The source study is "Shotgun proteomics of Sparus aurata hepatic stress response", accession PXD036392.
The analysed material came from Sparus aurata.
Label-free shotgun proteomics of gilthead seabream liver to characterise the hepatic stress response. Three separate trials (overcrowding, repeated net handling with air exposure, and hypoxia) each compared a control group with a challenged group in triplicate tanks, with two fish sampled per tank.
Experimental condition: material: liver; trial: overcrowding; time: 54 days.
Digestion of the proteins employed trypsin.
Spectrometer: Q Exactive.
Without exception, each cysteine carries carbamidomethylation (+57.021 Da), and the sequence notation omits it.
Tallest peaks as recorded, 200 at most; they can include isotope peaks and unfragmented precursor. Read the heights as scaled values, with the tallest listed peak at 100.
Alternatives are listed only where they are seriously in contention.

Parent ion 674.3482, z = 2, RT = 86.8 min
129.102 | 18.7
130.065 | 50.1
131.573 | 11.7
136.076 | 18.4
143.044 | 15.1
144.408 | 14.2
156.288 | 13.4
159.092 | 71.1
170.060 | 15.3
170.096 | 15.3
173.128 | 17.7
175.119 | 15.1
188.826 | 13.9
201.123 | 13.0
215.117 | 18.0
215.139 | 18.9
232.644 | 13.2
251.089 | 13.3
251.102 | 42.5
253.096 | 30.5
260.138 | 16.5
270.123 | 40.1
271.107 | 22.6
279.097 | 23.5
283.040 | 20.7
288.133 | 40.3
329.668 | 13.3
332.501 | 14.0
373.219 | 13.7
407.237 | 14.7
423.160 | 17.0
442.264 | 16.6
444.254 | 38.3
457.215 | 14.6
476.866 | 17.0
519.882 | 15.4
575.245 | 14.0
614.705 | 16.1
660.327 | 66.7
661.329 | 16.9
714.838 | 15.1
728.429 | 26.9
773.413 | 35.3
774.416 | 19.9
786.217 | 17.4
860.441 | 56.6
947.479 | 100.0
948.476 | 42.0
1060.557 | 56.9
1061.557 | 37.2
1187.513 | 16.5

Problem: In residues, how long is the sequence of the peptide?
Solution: A total of 12 residues.

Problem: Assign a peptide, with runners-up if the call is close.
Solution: WTISSLSEAPTR
Certainty: confident
Close rivals: -

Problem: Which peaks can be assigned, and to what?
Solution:
m/z 175.119: y1+
m/z 373.219: y3+
m/z 444.254: y4+
m/z 660.327: y6+
m/z 773.413: y7+
m/z 860.441: y8+
m/z 947.479: y9+
m/z 1060.557: y10+
m/z 288.133: b2+
m/z 270.123: b2-H2O+
m/z 260.138: a2+
m/z 173.128: IS-CO internal
m/z 201.123: IS internal
m/z 215.139: TI internal
m/z 159.092: Imm-W
m/z 661.329: y6+ isotope
m/z 774.416: y7+ isotope
m/z 948.476: y9+ isotope
m/z 1061.557: y10+ isotope

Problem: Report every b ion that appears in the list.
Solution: b2.

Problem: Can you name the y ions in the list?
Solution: y1, y3, y4, y6, y7, y8, y9 and y10.

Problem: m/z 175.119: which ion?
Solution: m/z 175.119: y1+, the last residue (R), charge 1+.